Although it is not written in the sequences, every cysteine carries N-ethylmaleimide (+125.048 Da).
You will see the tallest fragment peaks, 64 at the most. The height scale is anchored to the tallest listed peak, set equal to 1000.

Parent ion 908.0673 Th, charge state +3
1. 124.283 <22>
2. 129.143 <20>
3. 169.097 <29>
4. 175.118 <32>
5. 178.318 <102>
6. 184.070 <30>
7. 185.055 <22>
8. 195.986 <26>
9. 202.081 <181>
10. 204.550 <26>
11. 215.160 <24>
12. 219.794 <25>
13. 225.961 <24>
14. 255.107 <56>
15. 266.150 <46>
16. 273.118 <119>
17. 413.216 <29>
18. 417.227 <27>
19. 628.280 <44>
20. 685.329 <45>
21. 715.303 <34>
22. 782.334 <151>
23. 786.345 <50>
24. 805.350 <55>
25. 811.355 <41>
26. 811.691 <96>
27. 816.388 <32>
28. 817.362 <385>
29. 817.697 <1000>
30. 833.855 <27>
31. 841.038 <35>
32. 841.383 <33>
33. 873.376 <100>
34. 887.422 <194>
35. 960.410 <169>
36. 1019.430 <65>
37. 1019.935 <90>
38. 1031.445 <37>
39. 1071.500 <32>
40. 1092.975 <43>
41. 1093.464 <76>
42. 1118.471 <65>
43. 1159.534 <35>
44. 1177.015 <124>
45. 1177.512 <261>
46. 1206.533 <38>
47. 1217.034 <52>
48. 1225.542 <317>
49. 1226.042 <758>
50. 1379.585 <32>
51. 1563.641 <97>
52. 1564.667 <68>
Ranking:
1) NSAPPAFGSTSAAPSSSSSASSASNSHDR, firm, 99%
PTMs: none
Formula: C108H168N36O47
Theoretical neutral mass: 2721.1863 Da
Precursor error: -2.3 ppm
Explained intensity: 82%
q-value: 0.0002
Source protein: BY PROTMAP: gi|342320871|gb|EGU12809.1| SCF E3 ubiquitin ligase complex F-box protein grrA [Rhodotorula glutinis ATCC 204091] (FGENESH: predicted gene_5.144, A0A0K3CCV1)
Protein positions: 846-874
Organism: Rhodotorula toruloides
Neutral mass: 2721.180 Da
Peak labels: y26+++ M+1 817.697, y26++ M+1 1226.042, y26+++ 817.362, y26++ 1225.542, y25++ M+1 1177.512, b2 202.081, y9 960.410, y16++ 782.334, y25++ 1177.015, b3 273.118, y8 873.376, y16 1563.641, y22++ M+1 1019.935, y22++ 1019.430, y11 1118.471, b3-H2O 255.107, b27++ 1217.034, y7 786.345, internal-APP 266.150, b7 685.329, y5 628.280, y23++ 1092.975, y10 1031.445, b13 1159.534, y27+++ 841.038, y6 715.303, y14 1379.585, y1 175.118, b2-H2O 184.070, internal-PPAF 413.216, b2-NH3 185.055

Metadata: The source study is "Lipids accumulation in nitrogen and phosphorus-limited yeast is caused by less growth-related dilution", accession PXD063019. The study's record names Yarrowia lipolytica and Rhodotorula toruloides. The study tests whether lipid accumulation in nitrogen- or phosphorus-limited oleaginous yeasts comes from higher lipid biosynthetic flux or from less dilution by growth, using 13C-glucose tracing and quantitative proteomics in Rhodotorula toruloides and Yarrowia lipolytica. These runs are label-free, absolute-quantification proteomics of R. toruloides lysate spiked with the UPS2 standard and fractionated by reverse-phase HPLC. Experimental condition: strain: IFO0880; material: cells; method: label-free data-dependent acquisition, Orbitrap Fusion Lumos. Protein digestion was performed with trypsin. Fragmentation method: HCD.